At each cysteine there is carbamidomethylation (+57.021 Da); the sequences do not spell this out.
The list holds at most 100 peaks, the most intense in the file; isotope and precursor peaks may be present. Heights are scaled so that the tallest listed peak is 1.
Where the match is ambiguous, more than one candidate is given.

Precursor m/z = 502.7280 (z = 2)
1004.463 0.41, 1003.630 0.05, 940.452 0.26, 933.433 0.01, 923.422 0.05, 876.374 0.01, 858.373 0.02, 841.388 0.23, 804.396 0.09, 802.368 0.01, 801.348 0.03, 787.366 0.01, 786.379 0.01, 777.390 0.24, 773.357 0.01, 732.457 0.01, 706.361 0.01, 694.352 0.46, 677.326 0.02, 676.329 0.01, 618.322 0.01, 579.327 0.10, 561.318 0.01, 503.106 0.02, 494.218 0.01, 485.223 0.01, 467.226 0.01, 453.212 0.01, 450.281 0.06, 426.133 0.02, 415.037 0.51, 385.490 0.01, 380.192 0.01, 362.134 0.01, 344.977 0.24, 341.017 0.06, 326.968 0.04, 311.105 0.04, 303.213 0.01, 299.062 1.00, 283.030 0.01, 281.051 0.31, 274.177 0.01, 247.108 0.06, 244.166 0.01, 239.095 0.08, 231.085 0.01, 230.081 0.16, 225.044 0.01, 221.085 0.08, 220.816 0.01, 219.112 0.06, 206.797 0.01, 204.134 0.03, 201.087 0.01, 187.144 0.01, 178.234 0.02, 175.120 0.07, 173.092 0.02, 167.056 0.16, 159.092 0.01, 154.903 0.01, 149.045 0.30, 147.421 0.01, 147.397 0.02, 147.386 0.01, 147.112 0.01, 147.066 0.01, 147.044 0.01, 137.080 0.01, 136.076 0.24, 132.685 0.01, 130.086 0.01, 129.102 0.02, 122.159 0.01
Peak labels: {"175.12": "y1 +R", "303.21": "y2 +K", "450.28": "y3 +F", "579.33": "y4 +E", "694.35": "y5 +D", "841.39": "y6 +M[Oxidation]", "311.11": "b2 +YM[Oxidation]", "426.13": "b3 +D", "561.32": "y4-H2O", "676.33": "y5-H2O", "677.33": "y5-NH3", "777.39": "y6-CH4SO", "247.11": "b2-CH4SO", "362.13": "b3-CH4SO", "494.22": "precursor-NH3^2+", "136.08": "imm. Y", "137.08": "imm. Y 13C"}
Peptide matches: {"YM[Oxidation]DEFKR": "almost certain"}
Formula: C44H65N11O14S
Share of listed intensity explained: 27%
Protein: 27 kDa glycoprotein-like isoform X1 (LOC113502732, A0A7E5WHL1)
Residues: 51-57
Protein's organism: Trichoplusia ni
Stretches of unproven order: none

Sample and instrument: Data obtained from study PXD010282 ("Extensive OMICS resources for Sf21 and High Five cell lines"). The study's record names Spodoptera frugiperda and Trichoplusia ni. Sample conditions: strain: High Five; material: cells; extract: tryptic peptides, high pH reversed-phase prefractionated; method: MaxQuant Andromeda peak list, HCD FTMS. The enzyme used for digestion was trypsin. Fragments with a clear isotope pattern were recalculated as singly charged ions.